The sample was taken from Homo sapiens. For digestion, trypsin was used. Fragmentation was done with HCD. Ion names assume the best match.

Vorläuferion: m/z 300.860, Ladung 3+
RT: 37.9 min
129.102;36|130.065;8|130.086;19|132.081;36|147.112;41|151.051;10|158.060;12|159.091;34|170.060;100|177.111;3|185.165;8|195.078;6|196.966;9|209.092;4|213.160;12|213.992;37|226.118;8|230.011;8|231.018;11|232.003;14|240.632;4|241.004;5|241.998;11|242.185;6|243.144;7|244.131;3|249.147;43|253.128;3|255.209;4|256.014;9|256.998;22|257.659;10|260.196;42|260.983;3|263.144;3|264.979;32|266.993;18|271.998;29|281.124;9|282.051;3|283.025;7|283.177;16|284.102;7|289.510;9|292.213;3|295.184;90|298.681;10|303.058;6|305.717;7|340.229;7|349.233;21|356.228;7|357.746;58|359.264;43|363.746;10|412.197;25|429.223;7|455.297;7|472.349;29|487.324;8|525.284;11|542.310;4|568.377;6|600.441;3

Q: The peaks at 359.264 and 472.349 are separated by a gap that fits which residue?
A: Spacing 113.085 -> leucine or isoleucine (L/I), residue mass 113.084.

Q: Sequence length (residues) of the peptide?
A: It has 7 residues.

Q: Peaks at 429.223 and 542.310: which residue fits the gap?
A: gap=113.087; residue=leucine or isoleucine (L/I); residue mass=113.084

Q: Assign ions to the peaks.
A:
147.112,y1
260.196,y2
359.264,y3
472.349,y4
600.441,y5
357.746,y6++
429.223,b3
542.310,b4
129.102,y1-H2O
130.086,y1-NH3
242.185,y2-H2O
292.213,y5-NH3++
349.233,y6-NH3++
284.102,b2-NH3
412.197,b3-NH3
525.284,b4-NH3
263.144,b4-NH3++
295.184,precursor-NH3+++
185.165,int. IV-CO
213.160,int. IV
243.144,int. NK
356.228,int. NKI
455.297,int. NKIV
159.091,immonium W

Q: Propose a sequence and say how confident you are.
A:
1. WNKIVLK (confidence 99%)